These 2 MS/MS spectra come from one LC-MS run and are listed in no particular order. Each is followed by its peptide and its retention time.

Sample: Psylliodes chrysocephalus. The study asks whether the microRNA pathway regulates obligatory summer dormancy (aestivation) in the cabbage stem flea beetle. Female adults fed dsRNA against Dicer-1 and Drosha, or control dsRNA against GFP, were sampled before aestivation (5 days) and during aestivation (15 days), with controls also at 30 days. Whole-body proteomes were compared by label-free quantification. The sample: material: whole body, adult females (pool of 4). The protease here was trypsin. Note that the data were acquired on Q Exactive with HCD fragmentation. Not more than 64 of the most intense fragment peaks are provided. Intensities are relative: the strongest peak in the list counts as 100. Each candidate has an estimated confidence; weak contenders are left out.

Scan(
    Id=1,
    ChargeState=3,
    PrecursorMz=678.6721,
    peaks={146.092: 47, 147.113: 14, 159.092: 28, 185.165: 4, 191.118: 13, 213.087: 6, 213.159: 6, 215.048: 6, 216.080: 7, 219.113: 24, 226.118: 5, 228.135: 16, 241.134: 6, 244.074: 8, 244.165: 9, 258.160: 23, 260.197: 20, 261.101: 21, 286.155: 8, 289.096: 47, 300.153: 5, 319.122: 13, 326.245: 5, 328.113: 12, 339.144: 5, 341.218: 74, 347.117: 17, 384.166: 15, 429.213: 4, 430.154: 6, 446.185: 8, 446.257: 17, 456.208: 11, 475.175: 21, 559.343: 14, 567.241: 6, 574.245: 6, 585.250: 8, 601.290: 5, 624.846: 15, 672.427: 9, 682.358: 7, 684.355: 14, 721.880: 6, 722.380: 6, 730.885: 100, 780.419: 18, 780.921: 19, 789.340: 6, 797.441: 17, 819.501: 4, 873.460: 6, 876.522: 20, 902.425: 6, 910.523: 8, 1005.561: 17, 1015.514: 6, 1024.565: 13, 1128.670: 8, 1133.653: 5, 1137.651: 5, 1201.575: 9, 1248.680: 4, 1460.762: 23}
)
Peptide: (cam)-AC(cam)WVPDDKEGFLLGEIK
Confidence in the match: 0.85
Peak labels: y13^2 (730.89); b2 (289.10); W immonium (159.09); int WV-28 (258.16); y13 (1460.76); b3 (475.18); a2 (261.10); y2 (260.20); y8 (876.52); y14^2 M+1 (780.92); y14^2 (780.42); y4 (446.26); y9 (1005.56); int C(cam)W (347.12); y11^2 (624.85); y1 (147.11); y5 (559.34); int C(cam)W-28 (319.12); int PDD (328.11); int PDDK (456.21); y6 (672.43); int PDDKE (585.25); int WV (286.16); int C(cam)WV (446.19); y12^2 (682.36); int PD (213.09); y15^2 (873.46); b4 (574.25); y13-18^2 M+1 (722.38); y13-18^2 (721.88); y10 (1133.65); int LGE (300.15); y11 (1248.68); y7 (819.50)
Retention time: 61.4 min

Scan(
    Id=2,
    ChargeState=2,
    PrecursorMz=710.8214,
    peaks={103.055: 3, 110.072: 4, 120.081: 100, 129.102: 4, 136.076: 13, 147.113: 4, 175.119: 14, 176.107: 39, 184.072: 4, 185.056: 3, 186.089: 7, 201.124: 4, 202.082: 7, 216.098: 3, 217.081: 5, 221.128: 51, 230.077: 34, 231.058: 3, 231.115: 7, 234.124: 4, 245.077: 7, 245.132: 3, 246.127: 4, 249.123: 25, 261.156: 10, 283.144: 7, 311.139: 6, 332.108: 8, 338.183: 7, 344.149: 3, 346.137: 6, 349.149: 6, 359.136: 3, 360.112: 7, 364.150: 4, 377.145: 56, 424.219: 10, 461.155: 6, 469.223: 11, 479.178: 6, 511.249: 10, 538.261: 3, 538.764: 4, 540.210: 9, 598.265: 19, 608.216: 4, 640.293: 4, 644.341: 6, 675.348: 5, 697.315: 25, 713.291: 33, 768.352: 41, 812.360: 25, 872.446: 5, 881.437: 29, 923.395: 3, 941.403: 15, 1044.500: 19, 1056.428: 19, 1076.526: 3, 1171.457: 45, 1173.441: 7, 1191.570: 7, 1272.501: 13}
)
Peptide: NDFFVTGESYGGK
Confidence in the match: 0.99
Peak labels: F immonium (120.08); b3 (377.15); b2 (230.08); y7 (697.32); y10 (1044.50); Y immonium (136.08); y3 (261.16); y4 (424.22); y5 (511.25); a2 (202.08); y11 (1191.57); a3 (349.15); y1-18 (129.10); y6 (640.29); y1 (147.11); b3-18 (359.14)
Retention time: 36.7 min